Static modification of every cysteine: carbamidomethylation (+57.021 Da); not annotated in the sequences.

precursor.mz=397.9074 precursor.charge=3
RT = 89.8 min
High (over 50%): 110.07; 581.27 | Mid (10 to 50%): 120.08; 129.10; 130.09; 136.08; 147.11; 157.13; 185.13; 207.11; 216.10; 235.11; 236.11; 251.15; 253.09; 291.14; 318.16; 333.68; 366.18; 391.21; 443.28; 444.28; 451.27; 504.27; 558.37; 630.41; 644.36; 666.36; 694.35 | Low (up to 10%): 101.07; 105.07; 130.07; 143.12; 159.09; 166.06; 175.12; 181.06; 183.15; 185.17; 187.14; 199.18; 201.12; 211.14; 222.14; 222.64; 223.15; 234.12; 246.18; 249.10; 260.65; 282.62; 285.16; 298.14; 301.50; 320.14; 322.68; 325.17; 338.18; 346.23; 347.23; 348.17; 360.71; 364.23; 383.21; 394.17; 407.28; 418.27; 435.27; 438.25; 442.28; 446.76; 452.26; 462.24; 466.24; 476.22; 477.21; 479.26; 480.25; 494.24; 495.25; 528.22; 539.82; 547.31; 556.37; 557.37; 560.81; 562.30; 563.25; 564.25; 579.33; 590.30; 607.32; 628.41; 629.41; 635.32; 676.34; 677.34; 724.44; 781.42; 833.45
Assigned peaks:
imm(H): 110.07
y1-18: 129.10
y1-17: 130.09
y1: 147.11
a2: 157.13
b2: 185.13
y4-17^2: 201.12
y2: 246.18
internal-PEA: 298.14
y6^2: 322.68
y3: 347.23
internal-LLH: 364.23
y7^2: 391.21
y4: 418.27
internal-ALLH: 435.27
y10^2: 539.82
y5: 547.31
y6: 644.36
y7: 781.42
Hits:
* LALLHPEATVK - very high
Modifications: none; Precursor mass error: -1.6 ppm; Bond coverage: 9 of 10; Residues the ladder does not order: none

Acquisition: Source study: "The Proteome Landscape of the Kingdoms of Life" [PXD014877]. Sample conditions: organism: Gallus gallus; fraction: high-pH fraction 7. Protease: trypsin. Instrument and fragmentation method: Q Exactive, HCD.